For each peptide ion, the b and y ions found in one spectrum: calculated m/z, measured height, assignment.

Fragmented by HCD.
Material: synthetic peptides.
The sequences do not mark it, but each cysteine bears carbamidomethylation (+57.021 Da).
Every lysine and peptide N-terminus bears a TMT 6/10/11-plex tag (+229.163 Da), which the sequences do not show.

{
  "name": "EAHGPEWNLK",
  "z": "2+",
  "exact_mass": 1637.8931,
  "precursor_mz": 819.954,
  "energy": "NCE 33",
  "masses": [359.213, 376.276, 430.250, 489.360, 567.309, 575.778, 603.403, 605.333, 624.330, 632.320, 640.851, 789.482, 850.426, 918.525, 1015.577, 1036.505, 1072.599, 1150.548, 1209.658, 1263.632, 1280.695],
  "heights": [53, 67, 68, 23, 100, 7, 33, 29, 50, 6, 21, 40, 26, 8, 53, 9, 99, 15, 32, 13, 21],
  "ann": ["b(1)", "y(1)", "b(2)", "y(2)", "b(3)", "b(8)^2+", "y(3)", "y(8)^2+", "b(4)", "b(9)^2+", "y(9)^2+", "y(4)", "b(6)", "y(5)", "y(6)", "b(7)", "y(7)", "b(8)", "y(8)", "b(9)", "y(9)"]
}

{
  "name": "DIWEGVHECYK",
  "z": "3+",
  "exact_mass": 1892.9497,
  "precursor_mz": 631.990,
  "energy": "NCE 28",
  "masses": [345.197, 350.189, 376.276, 414.710, 458.281, 483.239, 532.773, 533.780, 539.339, 561.284, 598.301, 625.805, 644.361, 678.316, 699.370, 718.845, 759.848, 773.403, 775.387, 828.412, 830.425, 929.493, 965.471, 1066.552],
  "heights": [8, 1, 25, 1, 7, 100, 6, 69, 33, 33, 59, 4, 9, 22, 67, 4, 4, 21, 5, 61, 37, 53, 11, 3],
  "ann": ["b(1)", "y(3)^2+", "y(1)", "y(4)^2+", "b(2)", "y(5)^2+", "y(6)^2+", "b(7)^2+", "y(2)", "y(7)^2+", "b(8)^2+", "y(8)^2+", "b(3)", "b(9)^2+", "y(3)", "y(9)^2+", "b(10)^2+", "b(4)", "y(10)^2+", "y(4)", "b(5)", "b(6)", "y(5)", "b(7)"]
}

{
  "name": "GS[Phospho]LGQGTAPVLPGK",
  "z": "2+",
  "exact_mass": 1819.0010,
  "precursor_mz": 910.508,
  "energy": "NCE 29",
  "masses": [287.192, 376.276, 433.297, 454.190, 530.350, 567.274, 624.296, 643.434, 742.502, 752.354, 809.376, 839.555, 981.460, 1011.640, 1068.661, 1177.582, 1196.720, 1253.741, 1290.666, 1366.826],
  "heights": [4, 15, 4, 8, 100, 2, 5, 22, 2, 8, 3, 39, 11, 4, 9, 7, 2, 5, 13, 5],
  "ann": ["b(1)", "y(1)", "y(2)", "b(2)", "y(3)", "b(3)", "b(4)", "y(4)", "y(5)", "b(5)", "b(6)", "y(6)", "b(8)", "y(8)", "y(9)", "b(10)", "y(10)", "y(11)", "b(11)", "y(12)"]
}

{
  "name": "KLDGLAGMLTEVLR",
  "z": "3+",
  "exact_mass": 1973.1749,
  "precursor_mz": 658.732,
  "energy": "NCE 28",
  "masses": [175.119, 288.203, 294.218, 350.760, 387.271, 408.273, 436.784, 493.326, 516.314, 528.845, 557.355, 617.362, 622.875, 679.418, 729.941, 730.446, 794.463, 843.997, 861.486, 900.539, 918.508, 989.545, 1159.650],
  "heights": [16, 2, 5, 5, 10, 100, 5, 20, 2, 27, 9, 8, 19, 13, 6, 9, 17, 8, 2, 4, 8, 5, 20],
  "ann": ["y(1)", "y(2)", "b(1)^2+", "b(2)^2+", "y(3)", "b(3)^2+", "b(4)^2+", "b(5)^2+", "y(4)", "b(6)^2+", "b(7)^2+", "y(5)", "b(8)^2+", "b(9)^2+", "b(10)^2+", "y(6)", "b(11)^2+", "b(12)^2+", "y(7)", "b(13)^2+", "y(8)", "y(9)", "y(11)"]
}

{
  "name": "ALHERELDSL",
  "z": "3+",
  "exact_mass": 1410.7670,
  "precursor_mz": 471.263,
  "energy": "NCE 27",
  "masses": [110.071, 132.102, 219.134, 276.179, 301.207, 340.700, 414.291, 418.751, 483.272, 499.749, 539.814, 551.350, 597.327, 640.843, 732.389, 861.431],
  "heights": [5, 25, 18, 7, 2, 2, 9, 2, 6, 1, 10, 1, 100, 74, 1, 3],
  "ann": ["H immonium", "y(1)", "y(2)", "b(3)^2+", "b(1)", "b(4)^2+", "b(2)", "b(5)^2+", "b(6)^2+", "y(8)^2+", "b(7)^2+", "b(3)", "b(8)^2+", "b(9)^2+", "y(6)", "y(7)"]
}